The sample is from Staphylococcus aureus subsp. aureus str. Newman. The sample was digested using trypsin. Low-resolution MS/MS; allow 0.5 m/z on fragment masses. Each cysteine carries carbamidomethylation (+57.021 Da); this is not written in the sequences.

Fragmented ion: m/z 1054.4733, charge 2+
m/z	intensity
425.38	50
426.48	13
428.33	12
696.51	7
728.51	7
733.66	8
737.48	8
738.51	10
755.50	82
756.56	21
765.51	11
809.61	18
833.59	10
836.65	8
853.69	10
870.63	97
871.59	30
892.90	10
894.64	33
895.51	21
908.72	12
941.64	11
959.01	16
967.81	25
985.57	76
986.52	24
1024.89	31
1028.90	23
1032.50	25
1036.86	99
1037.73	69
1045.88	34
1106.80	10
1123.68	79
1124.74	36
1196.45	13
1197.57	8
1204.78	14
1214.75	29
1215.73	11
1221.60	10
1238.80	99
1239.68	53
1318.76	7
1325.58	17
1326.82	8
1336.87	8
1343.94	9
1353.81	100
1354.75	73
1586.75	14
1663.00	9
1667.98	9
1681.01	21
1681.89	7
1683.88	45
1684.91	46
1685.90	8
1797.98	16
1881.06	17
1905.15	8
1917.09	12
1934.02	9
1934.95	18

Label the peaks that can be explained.
| m/z | ion |
|---|---|
| 425.38 | y3 |
| 426.48 | y3 iso1 |
| 428.33 | b4 |
| 737.48 | y6-H2O or a7 |
| 738.51 | y6-NH3 |
| 755.50 | y6 |
| 756.56 | y6 iso1 |
| 765.51 | b7 |
| 853.69 | y7-NH3 |
| 870.63 | y7 |
| 871.59 | y7 iso1 |
| 894.64 | b8 |
| 895.51 | b8 iso1 |
| 985.57 | y8 |
| 986.52 | y8 iso1 |
| 1045.88 | parent-H2O++ |
| 1106.80 | b10-NH3 |
| 1123.68 | b10 |
| 1124.74 | b10 iso1 |
| 1214.75 | y10 |
| 1215.73 | y10 iso1 |
| 1221.60 | b11-NH3 |
| 1238.80 | b11 |
| 1239.68 | b11 iso1 |
| 1336.87 | b12-NH3 |
| 1343.94 | y11 |
| 1353.81 | b12 |
| 1354.75 | b12 iso1 |
| 1681.01 | y14 |
| 1681.89 | y14 iso1 |
| 1683.88 | b15 |
| 1684.91 | b15 iso1 |
| 1881.06 | y16 |
| 1917.09 | b17-NH3 |
| 1934.02 | b17 |

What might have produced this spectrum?
ARAESHLENDDDNTDIHR, secure

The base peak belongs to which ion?
m/z: 1353.81 | Ion: b12 | Description: the first 12 residues (ARAESHLENDDD), charge 1+